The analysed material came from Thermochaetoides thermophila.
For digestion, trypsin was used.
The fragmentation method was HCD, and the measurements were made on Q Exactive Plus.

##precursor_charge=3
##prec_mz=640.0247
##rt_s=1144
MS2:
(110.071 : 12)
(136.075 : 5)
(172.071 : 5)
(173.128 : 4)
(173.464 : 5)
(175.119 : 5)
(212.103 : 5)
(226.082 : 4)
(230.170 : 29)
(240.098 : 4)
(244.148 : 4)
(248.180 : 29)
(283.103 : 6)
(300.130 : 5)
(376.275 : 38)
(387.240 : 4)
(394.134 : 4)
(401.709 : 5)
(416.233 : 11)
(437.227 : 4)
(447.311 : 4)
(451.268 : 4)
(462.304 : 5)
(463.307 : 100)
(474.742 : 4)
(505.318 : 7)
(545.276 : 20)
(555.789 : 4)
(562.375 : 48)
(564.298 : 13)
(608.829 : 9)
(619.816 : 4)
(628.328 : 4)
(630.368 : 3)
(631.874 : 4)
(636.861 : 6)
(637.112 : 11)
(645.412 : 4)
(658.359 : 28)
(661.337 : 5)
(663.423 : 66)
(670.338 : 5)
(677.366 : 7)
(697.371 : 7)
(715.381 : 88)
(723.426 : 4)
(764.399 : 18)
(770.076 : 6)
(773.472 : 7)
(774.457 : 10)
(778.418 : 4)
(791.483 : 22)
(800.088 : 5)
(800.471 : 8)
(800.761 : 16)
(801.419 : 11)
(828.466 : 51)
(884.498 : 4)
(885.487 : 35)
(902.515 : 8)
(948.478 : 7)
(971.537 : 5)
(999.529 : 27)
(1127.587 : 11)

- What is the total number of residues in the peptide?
  Its length is 14 residues.

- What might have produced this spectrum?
  [+229.1629]-ADELGLGNQQTVSK[+229.1629]
Est. probability: 99%

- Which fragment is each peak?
    172.071 internal GN
  230.170 whole tag
  300.130 internal GNQ
  376.275 y1
  387.240 y5-H2O^2+
  416.233 b2
  451.268 y6-H2O^2+
  463.307 y2
  545.276 b3
  562.375 y3
  630.368 a4
  645.412 y4-H2O
  658.359 b4
  663.423 y4
  697.371 b5-H2O
  715.381 b5
  773.472 y5-H2O
  774.457 y5-NH3
  791.483 y5
  800.471 a6
  828.466 b6
  885.487 b7
  902.515 y6-NH3
  971.537 a8
  999.529 b8
  1127.587 b9

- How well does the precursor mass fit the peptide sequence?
  Compared with the calculated m/z (640.0264), the error amounts to -2.6 ppm.

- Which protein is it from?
  5'-3' exoribonuclease 1 (CTHT_0028500, G0S7R0, Chaetomium thermophilum), residues 1118 to 1131.

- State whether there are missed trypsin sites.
  Missed cleavages: none.

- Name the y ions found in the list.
  y1, y2, y3, y4 and y5.